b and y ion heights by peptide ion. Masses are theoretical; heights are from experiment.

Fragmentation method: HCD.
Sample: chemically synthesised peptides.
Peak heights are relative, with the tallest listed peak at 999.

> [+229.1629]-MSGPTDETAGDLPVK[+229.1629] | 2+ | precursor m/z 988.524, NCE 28
361.211 280 b1
376.276 490 y1
448.243 220 b2
475.344 20 y2
505.264 150 b3
572.397 859 y3
685.481 999 y4
703.365 50 b5
800.508 50 y5
808.422 20 y14^2
818.392 509 b6
857.529 140 y6
928.567 110 y7
947.434 150 b7
1029.614 120 y8
1048.482 80 b8
1119.519 90 b9
1158.657 290 y9
1176.540 30 b10
1273.684 30 y10
1291.567 649 b11
1404.651 250 b12
1471.784 50 y12
1501.704 20 b13
1528.806 40 y13
1600.773 40 b14
1615.838 50 y14

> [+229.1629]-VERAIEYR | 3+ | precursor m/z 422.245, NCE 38
175.119 470 y1
307.695 300 b3^2
329.239 250 b1
338.182 999 y2
343.213 110 b4^2
399.755 160 b5^2
404.227 150 y6^2
458.281 280 b2
464.277 490 b6^2
467.225 430 y3
468.749 120 y7^2
545.808 90 b7^2
580.309 250 y4
651.346 290 y5
927.546 20 b6

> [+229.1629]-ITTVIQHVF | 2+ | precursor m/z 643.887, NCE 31
166.086 10 y1
265.155 30 y2
343.254 30 b1
402.214 110 y3
444.302 10 b2
511.813 829 b7^2
530.272 10 y4
545.350 60 b3
561.348 519 b8^2
644.418 689 b4
757.502 330 b5
885.561 999 b6
1022.620 40 b7
1121.688 20 b8

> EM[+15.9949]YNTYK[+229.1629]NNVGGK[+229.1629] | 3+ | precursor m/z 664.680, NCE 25
277.085 100 b2
376.276 40 y1
433.297 80 y2
440.149 40 b3
490.319 999 y3
554.192 20 b4
587.869 190 y7^2
588.284 30 b7^2
589.387 160 y4
645.305 20 b8^2
669.401 150 y8^2
702.327 60 b9^2
703.430 90 y5
719.925 110 y9^2
751.861 140 b10^2
776.946 130 y10^2
817.473 100 y6
858.478 270 y11^2

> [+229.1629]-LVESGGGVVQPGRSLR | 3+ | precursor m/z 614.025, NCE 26
175.119 937 y1
343.209 270 y6^2
343.254 375 b1
375.235 104 y3
407.238 83 y7^2
442.323 187 b2
571.365 395 b3
588.358 187 y5
591.839 125 y12^2
635.355 999 y13^2
685.410 375 y6
699.876 229 y14^2
749.410 687 y15^2
776.936 104 b14^2
813.469 104 y7
829.462 479 b7
833.478 583 b15^2
928.530 333 b8
1027.599 166 b9

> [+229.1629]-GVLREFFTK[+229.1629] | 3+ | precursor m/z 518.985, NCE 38
239.165 16 y2^2
287.192 81 b1
312.700 32 y3^2
328.226 354 b4^2
376.276 467 y1
386.260 387 b2
392.748 145 b5^2
466.282 97 b6^2
477.323 999 y2
499.344 290 b3
539.816 81 b7^2
585.348 48 y7^2
590.340 64 b8^2
624.392 564 y3
634.882 32 y8^2
771.460 193 y4
900.503 145 y5

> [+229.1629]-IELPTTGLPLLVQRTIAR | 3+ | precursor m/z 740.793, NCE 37
175.119 729 y1
246.156 70 y2
308.698 30 y5^2
343.254 450 b1
359.240 50 y3
372.727 30 y6^2
422.262 40 y7^2
460.288 150 y4
472.297 879 b2
478.804 50 y8^2
583.872 390 y10^2
585.381 949 b3
616.389 20 y5
640.414 60 y11^2
668.925 80 y12^2
682.434 20 b4
719.449 80 y13^2
744.448 30 y6
769.972 70 y14^2
783.481 120 b5
818.499 999 y15^2
843.516 50 y7
875.041 400 y16^2
881.045 40 b14^2
884.529 60 b6
931.569 70 b15^2
939.562 619 y17^2
941.551 529 b7
956.600 30 y8
988.111 100 b16^2
1023.630 260 b17^2
1054.635 300 b8
1166.737 100 y10
1264.771 20 b10

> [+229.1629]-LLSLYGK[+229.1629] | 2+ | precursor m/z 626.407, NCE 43
343.254 999 b1
376.276 240 y1
433.297 609 y2
456.338 480 b2
543.370 629 b3
596.361 480 y3
656.454 270 b4
709.445 190 y4
796.477 370 y5
819.518 130 b5
876.539 50 b6
909.561 270 y6